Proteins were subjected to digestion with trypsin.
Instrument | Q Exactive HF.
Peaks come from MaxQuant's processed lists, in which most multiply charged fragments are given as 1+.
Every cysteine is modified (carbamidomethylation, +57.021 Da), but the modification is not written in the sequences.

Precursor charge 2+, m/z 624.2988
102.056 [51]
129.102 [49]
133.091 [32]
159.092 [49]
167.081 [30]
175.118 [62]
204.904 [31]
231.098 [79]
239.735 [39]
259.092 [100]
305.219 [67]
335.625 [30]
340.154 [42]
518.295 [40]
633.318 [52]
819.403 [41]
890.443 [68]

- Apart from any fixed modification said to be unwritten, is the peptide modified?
  No reportable modification.

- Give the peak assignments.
  175.118  y1+
518.295  y4+
633.318  y5+
819.403  y6+
890.443  y7+
259.092  b2+
340.154  b3-H2O+
102.056  a1+
231.098  a2+
159.092  imm(W)

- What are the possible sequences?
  {"EEVAWDTLER": "99%"}